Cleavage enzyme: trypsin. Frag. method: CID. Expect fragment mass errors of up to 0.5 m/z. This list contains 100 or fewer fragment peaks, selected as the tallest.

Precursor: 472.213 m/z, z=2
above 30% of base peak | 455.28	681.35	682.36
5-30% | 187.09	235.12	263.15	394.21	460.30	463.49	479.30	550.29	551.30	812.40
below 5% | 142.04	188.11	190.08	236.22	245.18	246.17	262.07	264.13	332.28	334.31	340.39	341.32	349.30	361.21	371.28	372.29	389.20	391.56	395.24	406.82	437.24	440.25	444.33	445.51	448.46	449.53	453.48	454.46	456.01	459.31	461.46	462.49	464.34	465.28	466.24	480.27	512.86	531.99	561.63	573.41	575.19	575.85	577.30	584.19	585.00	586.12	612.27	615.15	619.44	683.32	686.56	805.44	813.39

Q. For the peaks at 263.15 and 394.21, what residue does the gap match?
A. A residue mass of 131.04, that of methionine (M), matches the observed gap of 131.06.

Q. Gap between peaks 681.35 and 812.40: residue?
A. They sit 131.05 apart, and that matches methionine (M) (residue mass 131.04).

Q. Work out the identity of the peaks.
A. 479.30 [y(4)+], 550.29 [y(5)+ +A], 681.35 [y(6)+ +M], 341.32 [y(6)++], 812.40 [y(7)+ +M], 406.82 [y(7)++], 263.15 [b(2)+ +MM], 394.21 [b(3)+ +M], 235.12 [a(2)+], 437.24 [a(4)+], 584.19 [a(5)+], 463.49 [prec-H2O++], 395.24 [b(3)+ M+1], 480.27 [y(4)+ M+1], 551.30 [y(5)+ M+1], 682.36 [y(6)+ M+1], 813.39 [y(7)+ M+1]

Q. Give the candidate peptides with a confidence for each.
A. MMMAFNAK (prob. 99%)

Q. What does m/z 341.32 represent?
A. The ion y(6)++ gives the peak at m/z 341.32; it corresponds to the last 6 residues (MAFNAK), charge 2+.

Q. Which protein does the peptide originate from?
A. Transferrin-like domain-containing protein (A0A8W8IMA9), residues 407 to 414; it is shared, with other genes numbering 1.

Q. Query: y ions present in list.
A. y4, y5, y6 and y7.

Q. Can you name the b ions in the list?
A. b2 and b3.